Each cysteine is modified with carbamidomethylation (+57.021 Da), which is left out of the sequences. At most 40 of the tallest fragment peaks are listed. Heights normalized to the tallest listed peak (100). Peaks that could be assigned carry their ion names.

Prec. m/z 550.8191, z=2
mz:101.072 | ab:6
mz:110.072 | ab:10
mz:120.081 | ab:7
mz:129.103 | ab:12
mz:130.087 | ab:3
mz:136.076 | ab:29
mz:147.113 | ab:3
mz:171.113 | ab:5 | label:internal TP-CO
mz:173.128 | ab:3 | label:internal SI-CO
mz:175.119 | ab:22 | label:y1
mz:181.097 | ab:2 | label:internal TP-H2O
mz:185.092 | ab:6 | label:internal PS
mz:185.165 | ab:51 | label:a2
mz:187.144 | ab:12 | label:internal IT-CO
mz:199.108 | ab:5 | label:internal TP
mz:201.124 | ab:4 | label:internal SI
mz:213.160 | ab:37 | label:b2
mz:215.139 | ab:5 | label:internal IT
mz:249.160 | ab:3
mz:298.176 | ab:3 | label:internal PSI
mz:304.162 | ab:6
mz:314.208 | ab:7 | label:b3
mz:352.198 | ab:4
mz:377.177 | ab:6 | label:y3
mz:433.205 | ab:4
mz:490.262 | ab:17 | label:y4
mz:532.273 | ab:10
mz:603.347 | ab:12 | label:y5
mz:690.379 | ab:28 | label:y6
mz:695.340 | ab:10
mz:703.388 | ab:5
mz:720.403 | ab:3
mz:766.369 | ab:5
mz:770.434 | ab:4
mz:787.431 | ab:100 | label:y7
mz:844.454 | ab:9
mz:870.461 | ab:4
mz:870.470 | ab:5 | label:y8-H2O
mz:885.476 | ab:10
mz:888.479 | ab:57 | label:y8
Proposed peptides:
#1 VITPSIISDR (99%)
Mods: none
Chemical formula: C48H85N13O16
Precursor error: -0.1 ppm
Explained intensity: 73%
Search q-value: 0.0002
Source protein: 40S ribosomal protein S25 (Tb03.1J15.510, Q57XX0)
Residues: 65-74
Protein's organism: Trypanosoma brucei

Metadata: Species sampled: Trypanosoma brucei. Conditions of this sample: material: cells; time: bloodstream form. Digest: trypsin. Tandem mass spectra were obtained on Q Exactive. These are deconvoluted peaks, so an ion of higher charge, the precursor included, can appear at its 1+ m/z.